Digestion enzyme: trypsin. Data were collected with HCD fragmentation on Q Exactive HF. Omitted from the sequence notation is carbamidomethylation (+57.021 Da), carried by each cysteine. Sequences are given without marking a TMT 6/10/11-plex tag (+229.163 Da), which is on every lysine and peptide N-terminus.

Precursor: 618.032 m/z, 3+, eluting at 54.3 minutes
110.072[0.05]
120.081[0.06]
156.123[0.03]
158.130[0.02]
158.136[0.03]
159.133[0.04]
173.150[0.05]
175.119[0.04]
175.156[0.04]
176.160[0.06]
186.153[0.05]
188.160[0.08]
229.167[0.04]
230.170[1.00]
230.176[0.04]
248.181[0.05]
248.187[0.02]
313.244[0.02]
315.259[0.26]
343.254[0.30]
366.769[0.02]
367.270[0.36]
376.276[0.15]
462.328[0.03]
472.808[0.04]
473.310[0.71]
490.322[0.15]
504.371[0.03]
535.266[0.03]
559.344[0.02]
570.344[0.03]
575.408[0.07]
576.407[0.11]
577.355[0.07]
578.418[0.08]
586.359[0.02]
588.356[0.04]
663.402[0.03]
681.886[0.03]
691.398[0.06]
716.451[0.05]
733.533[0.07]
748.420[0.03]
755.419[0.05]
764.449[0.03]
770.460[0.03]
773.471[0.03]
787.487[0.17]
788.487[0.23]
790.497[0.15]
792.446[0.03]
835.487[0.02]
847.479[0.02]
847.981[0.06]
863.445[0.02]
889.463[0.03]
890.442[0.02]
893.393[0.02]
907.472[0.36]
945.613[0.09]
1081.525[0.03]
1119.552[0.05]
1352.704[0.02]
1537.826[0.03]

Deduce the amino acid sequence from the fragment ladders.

Precursor (3+) at m/z 618.032: neutral mass 1851.074 Da.

y ladder, read from the C-terminal end, beginning with water plus a proton (19.018):
y1 376.276: +357.258 = K(+229.16)
y2 733.533: +357.257 = K(+229.16)
y4 945.613: +212.080 = a gap that fits D + P (order open)
Final y -> MH+: 906.47 = a gap (residues unknown)

Starting from a proton (1.007), the b series reads from the N-terminus:
b1 343.254: +342.247 = L/I with the terminal +229.16
b2 490.322: +147.068 = F
b3 577.355: +87.033 = S
b4 691.398: +114.043 = N
b5 792.446: +101.048 = T
b6 907.472: +115.026 = D
b8 1119.552: +212.080 = a gap that fits D + P (order open)
Remaining mass between the last b ion and MH+ - H2O: 714.52 = tentatively K(+229.16) + K(+229.16)

Together the steps give LFSNTD<212.080>KK, with each open stretch written as its mass. L = Leu or Ile.

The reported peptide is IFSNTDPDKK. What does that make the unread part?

Gap 212.080 -> PD (212.080)
Its calculated mass is 1851.071 Da, and the precursor gives 1851.074.

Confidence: confident
Assigned peaks:
120.081: imm. F
230.170: intact tag
315.259: a1
343.254: b1
367.270: y2++
376.276: y1
462.328: a2
473.310: y4++
490.322: b2
559.344: b3-H2O
570.344: internal PDK
577.355: b3
663.402: a4
681.886: y8++
691.398: b4
733.533: y2
755.419: y9++
764.449: a5
792.446: b5
889.463: b6-H2O
890.442: b6-NH3
907.472: b6
945.613: y4
1119.552: b8